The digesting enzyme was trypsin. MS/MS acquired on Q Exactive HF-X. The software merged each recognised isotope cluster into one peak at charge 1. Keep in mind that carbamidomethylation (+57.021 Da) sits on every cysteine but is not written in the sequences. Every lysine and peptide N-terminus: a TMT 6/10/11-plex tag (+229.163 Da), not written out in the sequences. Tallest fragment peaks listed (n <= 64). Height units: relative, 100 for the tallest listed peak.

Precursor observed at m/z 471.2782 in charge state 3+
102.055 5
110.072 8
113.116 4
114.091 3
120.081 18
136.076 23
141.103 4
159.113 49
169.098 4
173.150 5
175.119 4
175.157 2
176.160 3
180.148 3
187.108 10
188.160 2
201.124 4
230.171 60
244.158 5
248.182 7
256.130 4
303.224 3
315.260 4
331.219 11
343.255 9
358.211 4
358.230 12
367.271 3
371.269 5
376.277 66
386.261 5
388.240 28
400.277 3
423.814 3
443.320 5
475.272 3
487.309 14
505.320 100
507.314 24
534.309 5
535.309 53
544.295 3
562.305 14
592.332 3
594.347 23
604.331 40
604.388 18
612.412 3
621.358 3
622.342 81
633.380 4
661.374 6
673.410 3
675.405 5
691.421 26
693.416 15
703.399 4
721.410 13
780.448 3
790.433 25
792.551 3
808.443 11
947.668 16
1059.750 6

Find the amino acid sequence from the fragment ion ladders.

Given a precursor m/z of 471.2782 and a charge of 3+, the neutral mass equals 1410.813 Da.

y ions read from the C-terminal end; the starting point is water plus a proton (19.018):
y1 376.277: +357.259 = K(+229.16)
y2 505.320: +129.043 = E
y3 604.388: +99.068 = V
y4 691.421: +87.033 = S
From the last y ion to the intact peptide (MH+): 720.40 = a stretch that the mass alone does not identify

b series, N-terminal residue first, counted from a proton (1.007):
b1 331.219: +330.212 = T with the terminal +229.16
b2 388.240: +57.021 = G
b3 535.309: +147.069 = F
b4 622.342: +87.033 = S
b5 721.410: +99.068 = V
b6 808.443: +87.033 = S
MH+ - H2O - last b ion: 585.37 = a stretch that the mass alone does not identify

Record: peptide TGFSVSVEK, matched; mass 1410.812 Da, calculated.

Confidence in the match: almost certain
Labelled peaks: y1 at 376.277, y2 at 505.320, y3 at 604.388, y4 at 691.421, b1 at 331.219, b2 at 388.240, b3 at 535.309, b4 at 622.342, b5 at 721.410, b6 at 808.443, y2-18 at 487.309, y2-18^2 at 244.158, y4-18 at 673.410, b4-18 at 604.331, b5-18 at 703.399, b6-18 at 790.433, a1 at 303.224, a3 at 507.314, a4 at 594.347, a5 at 693.416, a6 at 780.448, internal SV-28 at 159.113, internal SV-18 at 169.098, internal SV at 187.108, imm. E at 102.055, imm. F at 120.081, cleaved tag at 230.171